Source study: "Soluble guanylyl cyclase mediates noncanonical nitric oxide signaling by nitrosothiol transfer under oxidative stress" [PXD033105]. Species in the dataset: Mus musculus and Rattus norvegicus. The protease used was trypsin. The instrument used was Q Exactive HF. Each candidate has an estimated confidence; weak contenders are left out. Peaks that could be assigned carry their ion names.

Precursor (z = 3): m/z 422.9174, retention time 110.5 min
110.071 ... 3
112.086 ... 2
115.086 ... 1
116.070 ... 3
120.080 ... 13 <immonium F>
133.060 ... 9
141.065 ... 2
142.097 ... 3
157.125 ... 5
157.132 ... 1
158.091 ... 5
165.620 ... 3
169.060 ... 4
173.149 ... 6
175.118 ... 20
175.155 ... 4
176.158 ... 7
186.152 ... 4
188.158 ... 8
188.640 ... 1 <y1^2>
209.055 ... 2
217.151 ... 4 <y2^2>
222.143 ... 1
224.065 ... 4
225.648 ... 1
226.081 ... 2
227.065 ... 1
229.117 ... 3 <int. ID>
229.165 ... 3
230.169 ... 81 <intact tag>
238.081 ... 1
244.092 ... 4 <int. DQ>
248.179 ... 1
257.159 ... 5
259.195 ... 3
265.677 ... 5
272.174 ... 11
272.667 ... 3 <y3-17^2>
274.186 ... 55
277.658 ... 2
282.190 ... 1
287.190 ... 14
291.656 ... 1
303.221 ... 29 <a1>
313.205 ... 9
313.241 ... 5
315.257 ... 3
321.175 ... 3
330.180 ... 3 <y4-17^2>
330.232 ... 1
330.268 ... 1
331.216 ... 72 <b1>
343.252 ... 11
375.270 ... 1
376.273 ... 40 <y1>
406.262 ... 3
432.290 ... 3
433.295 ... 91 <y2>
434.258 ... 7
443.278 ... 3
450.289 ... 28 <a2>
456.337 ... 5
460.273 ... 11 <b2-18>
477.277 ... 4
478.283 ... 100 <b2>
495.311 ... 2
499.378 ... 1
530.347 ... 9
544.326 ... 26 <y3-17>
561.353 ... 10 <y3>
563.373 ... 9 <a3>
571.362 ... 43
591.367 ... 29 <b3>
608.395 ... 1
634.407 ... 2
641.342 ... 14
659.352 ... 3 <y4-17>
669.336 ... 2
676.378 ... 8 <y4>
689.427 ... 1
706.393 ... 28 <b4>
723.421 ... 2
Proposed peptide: [TMT6plex]-TFIDQGK[TMT6plex] [0.99]
Elemental formula: C52[13C]8H97N11[15N]2O16 | Monoisotopic mass: 1265.7385 Da | Error: -6.4 ppm | Bonds covered: 6 of 6 | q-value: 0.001 | Observed mass: 1265.730 Da | Stretches of unproven order: none